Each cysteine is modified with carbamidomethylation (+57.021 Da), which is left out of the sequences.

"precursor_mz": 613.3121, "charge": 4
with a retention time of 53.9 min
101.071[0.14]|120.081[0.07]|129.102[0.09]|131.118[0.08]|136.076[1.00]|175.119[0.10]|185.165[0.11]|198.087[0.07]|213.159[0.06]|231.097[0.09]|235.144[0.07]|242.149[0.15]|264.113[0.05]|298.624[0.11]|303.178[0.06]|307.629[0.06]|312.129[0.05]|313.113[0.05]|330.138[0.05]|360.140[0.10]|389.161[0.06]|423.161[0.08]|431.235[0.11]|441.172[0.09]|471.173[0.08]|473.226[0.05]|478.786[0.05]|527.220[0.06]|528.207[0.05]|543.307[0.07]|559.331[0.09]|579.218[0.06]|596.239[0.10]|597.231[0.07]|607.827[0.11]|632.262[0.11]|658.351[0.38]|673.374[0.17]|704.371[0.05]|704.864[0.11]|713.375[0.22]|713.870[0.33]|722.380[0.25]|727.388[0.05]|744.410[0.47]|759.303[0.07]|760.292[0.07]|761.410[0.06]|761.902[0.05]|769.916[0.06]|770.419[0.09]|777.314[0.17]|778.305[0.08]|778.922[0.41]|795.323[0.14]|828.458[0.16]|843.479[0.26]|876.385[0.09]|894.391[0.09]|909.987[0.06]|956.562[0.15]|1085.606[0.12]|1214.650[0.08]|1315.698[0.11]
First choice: QGGSQSSYVLQTEELVANKQQR
Confidence: very high, 99%
Modified residues: none; Chemical formula: C102H168N32O38; Backbone bonds with an ion: 16 of 21; Measured neutral mass: 2449.219 Da; Order taken from the database: Q1-S4, Q5-S7
Labelled peaks:
101.071[0.14] [a1]|120.081[0.07] [?]|129.102[0.09] [?]|131.118[0.08] [?]|136.076[1.00] [imm. Y]|175.119[0.10] [y1]|185.165[0.11] [internal VL-CO]|198.087[0.07] [?]|213.159[0.06] [internal VL]|231.097[0.09] [internal TE]|235.144[0.07] [?]|242.149[0.15] [internal LQ]|264.113[0.05] [?]|298.624[0.11] [?]|303.178[0.06] [y2]|307.629[0.06] [?]|312.129[0.05] [b4-H2O]|313.113[0.05] [b4-NH3]|330.138[0.05] [b4]|360.140[0.10] [internal TEE]|389.161[0.06] [?]|423.161[0.08] [?]|431.235[0.11] [y3]|441.172[0.09] [b5-NH3]|471.173[0.08] [?]|473.226[0.05] [internal TEEL]|478.786[0.05] [y8^2]|527.220[0.06] [b6-H2O]|528.207[0.05] [b6-NH3]|543.307[0.07] [y9^2]|559.331[0.09] [y4]|579.218[0.06] [?]|596.239[0.10] [?]|597.231[0.07] [?]|607.827[0.11] [y10^2]|632.262[0.11] [b7]|658.351[0.38] [y11^2]|673.374[0.17] [y5]|704.371[0.05] [?]|704.864[0.11] [?]|713.375[0.22] [y12-H2O^2]|713.870[0.33] [y12-NH3^2]|722.380[0.25] [y12^2]|727.388[0.05] [y6-NH3]|744.410[0.47] [y6]|759.303[0.07] [?]|760.292[0.07] [?]|761.410[0.06] [?]|761.902[0.05] [?]|769.916[0.06] [y13-H2O^2]|770.419[0.09] [y13-H2O^2+i]|777.314[0.17] [b8-H2O]|778.305[0.08] [b8-NH3]|778.922[0.41] [y13^2]|795.323[0.14] [b8]|828.458[0.16] [y14^2]|843.479[0.26] [y7]|876.385[0.09] [b9-H2O]|894.391[0.09] [b9]|909.987[0.06] [y15^2]|956.562[0.15] [y8]|1085.606[0.12] [y9]|1214.650[0.08] [y10]|1315.698[0.11] [y11]

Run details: The biological source of the sample is Homo sapiens. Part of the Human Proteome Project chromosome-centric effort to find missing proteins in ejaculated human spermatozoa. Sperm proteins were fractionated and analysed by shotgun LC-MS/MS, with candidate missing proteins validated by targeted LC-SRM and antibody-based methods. Sample details: material: ejaculated spermatozoa. Digest: trypsin. Method used for fragmentation: HCD.